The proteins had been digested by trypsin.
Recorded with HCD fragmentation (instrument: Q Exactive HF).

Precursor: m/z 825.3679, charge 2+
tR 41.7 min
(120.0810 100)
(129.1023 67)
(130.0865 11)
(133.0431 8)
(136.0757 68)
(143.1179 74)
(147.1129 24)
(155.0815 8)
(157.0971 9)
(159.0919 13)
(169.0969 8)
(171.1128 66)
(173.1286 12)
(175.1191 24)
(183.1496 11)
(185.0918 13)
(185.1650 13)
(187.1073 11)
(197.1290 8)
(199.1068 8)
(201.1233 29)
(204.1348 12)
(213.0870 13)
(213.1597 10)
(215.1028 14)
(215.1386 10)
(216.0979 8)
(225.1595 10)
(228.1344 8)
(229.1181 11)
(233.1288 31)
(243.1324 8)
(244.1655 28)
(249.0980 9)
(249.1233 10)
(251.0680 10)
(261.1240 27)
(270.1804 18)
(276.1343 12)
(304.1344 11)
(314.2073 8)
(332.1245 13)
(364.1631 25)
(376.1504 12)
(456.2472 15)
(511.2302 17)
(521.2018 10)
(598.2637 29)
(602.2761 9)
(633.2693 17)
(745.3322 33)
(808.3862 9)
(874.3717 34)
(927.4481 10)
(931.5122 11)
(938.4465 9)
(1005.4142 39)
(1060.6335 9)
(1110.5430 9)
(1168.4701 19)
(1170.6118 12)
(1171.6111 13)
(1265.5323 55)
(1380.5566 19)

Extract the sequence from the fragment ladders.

Precursor m/z 825.3679 at 2+ works out to 1648.721 Da neutral mass.

y series read C-terminus first; origin at water plus a proton (19.018):
y1 147.1129: +128.0951 = K
y2 204.1348: +57.0219 = G
y3 364.1631: +160.0283 = C(+57.02)
y4 511.2302: +147.0671 = F
y5 598.2637: +87.0335 = S
y6 745.3322: +147.0685 = F
y7 874.3717: +129.0395 = E
y8 1005.4142: +131.0425 = M
y9 1168.4701: +163.0559 = Y
y10 1265.5323: +97.0622 = P
y11 1380.5566: +115.0243 = D
Delta mass, final y ion to intact peptide (MH+): 269.17 = possibly L/I + R

b ions read from the N-terminal end; the starting point is a proton (1.007):
b2 171.1128: +170.1055 = possibly A + V, or G + L/I
b3 270.1804: +99.0676 = V

The steps fix [gap 170.1055]VDPYMEFSFC[Carbamidomethyl]GK, where a mass stands for residues that they leave open.

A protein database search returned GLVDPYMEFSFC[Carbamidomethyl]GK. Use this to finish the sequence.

170.1055: GL, 170.106 by calculation
Total: 1648.727 Da calculated, 1648.721 Da from the precursor.

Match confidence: high, 99%
Ions assigned: 120.0810 = imm F | 129.1023 = y1-18 | 130.0865 = y1-17 | 133.0431 = imm C(cam) | 136.0757 = imm Y | 143.1179 = a2 | 147.1129 = y1 | 171.1128 = b2 | 185.0918 = internal DP-28 | 185.1650 = internal LV-28 | 187.1073 = y2-17 | 204.1348 = y2 | 213.0870 = internal DP | 213.1597 = internal LV | 215.1028 = internal VD | 233.1288 = internal PY-28 | 261.1240 = internal PY | 270.1804 = b3 | 364.1631 = y3 | 376.1504 = internal DPY | 511.2302 = y4 | 521.2018 = internal PYME | 598.2637 = y5 | 633.2693 = y10^2+ | 745.3322 = y6 | 874.3717 = y7 | 1005.4142 = y8 | 1168.4701 = y9 | 1265.5323 = y10 | 1380.5566 = y11